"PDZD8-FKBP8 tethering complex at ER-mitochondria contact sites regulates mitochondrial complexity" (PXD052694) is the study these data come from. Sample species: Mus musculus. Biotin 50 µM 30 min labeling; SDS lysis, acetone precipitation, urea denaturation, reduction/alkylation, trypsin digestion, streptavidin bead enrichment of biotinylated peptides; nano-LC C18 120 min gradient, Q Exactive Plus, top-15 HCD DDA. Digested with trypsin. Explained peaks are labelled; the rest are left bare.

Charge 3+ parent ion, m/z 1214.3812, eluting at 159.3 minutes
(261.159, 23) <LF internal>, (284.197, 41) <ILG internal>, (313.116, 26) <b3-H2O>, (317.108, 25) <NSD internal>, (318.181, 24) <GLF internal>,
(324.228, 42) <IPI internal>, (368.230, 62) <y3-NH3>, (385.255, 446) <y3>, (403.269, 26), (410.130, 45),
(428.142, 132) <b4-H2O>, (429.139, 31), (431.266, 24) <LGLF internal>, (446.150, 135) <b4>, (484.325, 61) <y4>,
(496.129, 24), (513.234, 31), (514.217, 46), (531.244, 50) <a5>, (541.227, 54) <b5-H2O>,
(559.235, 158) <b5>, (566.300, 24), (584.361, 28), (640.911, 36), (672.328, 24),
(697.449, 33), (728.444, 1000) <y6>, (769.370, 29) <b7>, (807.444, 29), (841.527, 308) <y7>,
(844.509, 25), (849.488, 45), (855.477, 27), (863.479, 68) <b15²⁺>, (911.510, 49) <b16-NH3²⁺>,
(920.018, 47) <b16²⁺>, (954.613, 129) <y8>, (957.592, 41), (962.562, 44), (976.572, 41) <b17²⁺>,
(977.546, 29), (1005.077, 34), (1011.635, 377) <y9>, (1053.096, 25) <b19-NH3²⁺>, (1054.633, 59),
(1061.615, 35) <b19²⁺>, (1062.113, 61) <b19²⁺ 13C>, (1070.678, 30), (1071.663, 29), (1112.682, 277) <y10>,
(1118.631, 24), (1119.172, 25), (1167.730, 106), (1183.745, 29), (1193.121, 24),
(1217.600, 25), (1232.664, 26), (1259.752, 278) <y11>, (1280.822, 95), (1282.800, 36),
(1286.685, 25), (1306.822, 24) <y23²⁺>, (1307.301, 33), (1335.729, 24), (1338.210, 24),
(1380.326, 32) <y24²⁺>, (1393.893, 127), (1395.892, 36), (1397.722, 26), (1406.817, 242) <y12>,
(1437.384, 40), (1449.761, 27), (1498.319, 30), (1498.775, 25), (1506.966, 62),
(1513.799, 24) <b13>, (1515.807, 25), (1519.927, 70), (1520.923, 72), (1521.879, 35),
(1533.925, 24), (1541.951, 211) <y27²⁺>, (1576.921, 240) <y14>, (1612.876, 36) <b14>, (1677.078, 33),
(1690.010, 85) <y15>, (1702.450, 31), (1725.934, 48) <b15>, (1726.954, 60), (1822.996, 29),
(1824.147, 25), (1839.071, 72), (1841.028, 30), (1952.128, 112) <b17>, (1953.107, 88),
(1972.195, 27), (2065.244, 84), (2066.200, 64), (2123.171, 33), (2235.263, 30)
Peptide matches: {"ENSDIPILFSLQRVLLILGLFFTGLLPFVPIR": "confident"}
Modified residues: none
Theoretical neutral mass: 3640.1160 Da
Precursor mass error: +1.6 ppm
Matched intensity: 68%
Backbone bonds with an ion: 21 of 31
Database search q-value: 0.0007
Protein: Lysophospholipase D GDPD1 (Gdpd1, Q9CRY7)
Residues: 192-223
Species: Mus musculus
Measured neutral mass: 3640.122 Da
Residues whose order the peaks leave open: E1-D4, P6-I7, S10-R13, P27-F28, P30-R32